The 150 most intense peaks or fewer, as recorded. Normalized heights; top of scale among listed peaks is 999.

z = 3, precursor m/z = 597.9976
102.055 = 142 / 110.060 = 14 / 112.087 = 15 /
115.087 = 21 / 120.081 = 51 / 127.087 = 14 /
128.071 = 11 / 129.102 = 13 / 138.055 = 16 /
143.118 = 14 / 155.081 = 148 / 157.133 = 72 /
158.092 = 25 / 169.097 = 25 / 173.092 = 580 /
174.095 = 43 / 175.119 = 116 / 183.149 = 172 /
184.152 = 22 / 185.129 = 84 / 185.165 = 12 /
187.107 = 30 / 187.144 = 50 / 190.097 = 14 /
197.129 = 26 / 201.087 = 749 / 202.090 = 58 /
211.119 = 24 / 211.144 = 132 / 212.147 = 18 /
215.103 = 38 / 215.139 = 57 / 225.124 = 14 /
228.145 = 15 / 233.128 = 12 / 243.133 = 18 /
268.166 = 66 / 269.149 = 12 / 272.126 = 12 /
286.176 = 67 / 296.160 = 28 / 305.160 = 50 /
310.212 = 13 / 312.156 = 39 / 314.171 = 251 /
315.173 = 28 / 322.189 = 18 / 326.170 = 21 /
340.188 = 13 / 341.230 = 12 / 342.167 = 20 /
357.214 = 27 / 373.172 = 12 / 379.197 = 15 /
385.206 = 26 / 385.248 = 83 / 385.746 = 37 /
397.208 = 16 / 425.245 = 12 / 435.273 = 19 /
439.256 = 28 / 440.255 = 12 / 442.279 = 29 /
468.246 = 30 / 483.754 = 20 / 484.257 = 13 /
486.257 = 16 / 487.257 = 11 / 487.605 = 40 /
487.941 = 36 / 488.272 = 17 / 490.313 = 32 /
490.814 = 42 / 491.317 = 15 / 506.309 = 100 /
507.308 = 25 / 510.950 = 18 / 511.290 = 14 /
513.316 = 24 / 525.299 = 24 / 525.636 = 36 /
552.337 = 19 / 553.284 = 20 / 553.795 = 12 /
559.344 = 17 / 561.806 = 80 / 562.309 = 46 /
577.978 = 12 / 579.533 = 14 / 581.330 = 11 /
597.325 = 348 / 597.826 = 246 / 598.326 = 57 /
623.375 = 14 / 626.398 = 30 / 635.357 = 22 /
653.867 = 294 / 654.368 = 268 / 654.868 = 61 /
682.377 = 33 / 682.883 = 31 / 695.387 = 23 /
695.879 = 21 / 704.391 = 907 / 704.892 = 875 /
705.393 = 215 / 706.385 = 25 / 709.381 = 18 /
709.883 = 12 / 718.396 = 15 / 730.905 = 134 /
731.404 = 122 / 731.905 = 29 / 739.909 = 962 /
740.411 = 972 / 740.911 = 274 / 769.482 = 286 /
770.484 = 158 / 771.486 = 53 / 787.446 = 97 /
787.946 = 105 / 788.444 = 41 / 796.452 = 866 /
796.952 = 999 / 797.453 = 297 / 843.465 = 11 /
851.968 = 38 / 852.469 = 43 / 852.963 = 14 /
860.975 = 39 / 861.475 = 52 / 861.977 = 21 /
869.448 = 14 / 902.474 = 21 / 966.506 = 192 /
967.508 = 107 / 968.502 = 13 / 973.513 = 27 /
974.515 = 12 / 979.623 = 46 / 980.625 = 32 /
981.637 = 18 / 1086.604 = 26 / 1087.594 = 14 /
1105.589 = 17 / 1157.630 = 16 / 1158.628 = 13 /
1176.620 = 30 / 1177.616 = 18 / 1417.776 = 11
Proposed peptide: AELATIARPYAEALFR
ID confidence: 99%
Elemental formula: C82H130N22O23
Monoisotopic mass: 1790.9679 Da
Bonds covered: 14 of 15
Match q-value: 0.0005
From protein: ATP synthase subunit delta (atpH, Q2STE6)
Location: 2-17
Organism: Burkholderia thailandensis
Precursor neutral mass: 1790.971 Da
Order taken from the database: I6-A7
Fragment annotation: 102.055 immonium E, 112.087 immonium R-NH3, 120.081 immonium F, 157.133 internal LA-CO, 158.092 y1-NH3, 173.092 a2, 174.095 a2 isotope, 175.119 y1, 185.129 internal LA, 187.144 internal TI-CO, 197.129 internal TI-H2O, 201.087 b2, 202.090 b2 isotope, 215.139 internal TI, 225.124 internal EL-H2O, 228.145 internal AR, 243.133 internal EL, 272.126 internal AEA, 286.176 a3, 296.160 b3-H2O, 305.160 y2-NH3, 314.171 b3, 315.173 b3 isotope, 322.189 y2, 341.230 internal IAR, 357.214 a4, 385.206 b4, 435.273 y3, 442.279 internal TIAR, 468.246 b5-H2O, 483.754 y8^2, 484.257 y8^2 isotope, 486.257 b5, 487.257 b5 isotope, 506.309 y4, 507.308 y4 isotope, 561.806 y9^2, 562.309 y9^2 isotope, 581.330 b6-H2O, 635.357 y5, 653.867 y11^2, 654.368 y11^2 isotope, 654.868 y11^2 2nd isotope, 695.387 y12-H2O^2, 695.879 y12-NH3^2, 704.391 y12^2, 704.892 y12^2 isotope, 705.393 y12^2 2nd isotope, 706.385 y6, 730.905 y13-H2O^2, 731.404 y13-H2O^2 isotope, 731.905 y13-H2O^2 2nd isotope, 739.909 y13^2, 740.411 y13^2 isotope, 740.911 y13^2 2nd isotope, 787.446 y14-H2O^2, 787.946 y14-NH3^2, 788.444 y14-NH3^2 isotope, 796.452 y14^2, 796.952 y14^2 isotope, 797.453 y14^2 2nd isotope, 851.968 y15-H2O^2, 852.469 y15-H2O^2 isotope, 852.963 y15-H2O^2 2nd isotope, 860.975 y15^2, 861.475 y15^2 isotope, 861.977 y15^2 2nd isotope, 869.448 y7, 966.506 y8, 967.508 y8 isotope, 1086.604 b10, 1105.589 y9-NH3, 1157.630 b11, 1158.628 b11 isotope, 1176.620 y10-NH3, 1177.616 y10-NH3 isotope

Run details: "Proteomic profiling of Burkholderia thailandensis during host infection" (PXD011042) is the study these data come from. Species listed for the study: Homo sapiens and Burkholderia thailandensis. Cleavage enzyme: trypsin. Run on Q Exactive.